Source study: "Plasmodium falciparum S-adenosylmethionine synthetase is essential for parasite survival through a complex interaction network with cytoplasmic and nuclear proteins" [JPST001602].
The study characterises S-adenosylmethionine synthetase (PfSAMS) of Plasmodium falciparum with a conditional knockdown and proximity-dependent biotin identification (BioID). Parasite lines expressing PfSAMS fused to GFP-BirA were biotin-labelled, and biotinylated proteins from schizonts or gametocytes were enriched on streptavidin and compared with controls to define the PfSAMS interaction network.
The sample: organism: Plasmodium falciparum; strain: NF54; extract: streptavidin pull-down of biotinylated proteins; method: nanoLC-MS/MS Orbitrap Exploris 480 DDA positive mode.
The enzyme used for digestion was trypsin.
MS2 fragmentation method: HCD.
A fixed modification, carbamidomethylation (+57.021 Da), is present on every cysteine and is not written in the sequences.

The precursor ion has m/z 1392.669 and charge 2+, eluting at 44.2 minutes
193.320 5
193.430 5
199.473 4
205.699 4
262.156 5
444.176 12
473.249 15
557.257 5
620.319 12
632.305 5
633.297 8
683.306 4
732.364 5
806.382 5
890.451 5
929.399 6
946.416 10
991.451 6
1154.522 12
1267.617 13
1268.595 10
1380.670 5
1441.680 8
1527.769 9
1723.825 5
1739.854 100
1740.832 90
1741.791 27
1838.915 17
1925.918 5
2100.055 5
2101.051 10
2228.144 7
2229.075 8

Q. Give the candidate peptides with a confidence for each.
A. NAEEIQNFVPDFIIYNAGEFPSNR [99%]

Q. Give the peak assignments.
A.
444.176: b4+
473.249: y4+
557.257: b5+
620.319: y5+
806.382: y7+
929.399: b8-NH3+
946.416: b8+
991.451: y9+
1154.522: y10+
1267.617: y11+
1380.670: y12+
1527.769: y13+
1739.854: y15+
1838.915: y16+
2100.055: y18+
2101.051: y18+ M+1

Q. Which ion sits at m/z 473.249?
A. The peak at m/z 473.249 belongs to y4+, i.e. the last 4 residues (PSNR), charge 1+.

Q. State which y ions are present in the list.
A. y4, y5, y7, y9, y10, y11, y12, y13, y15, y16 and y18.

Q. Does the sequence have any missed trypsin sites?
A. Count: 0.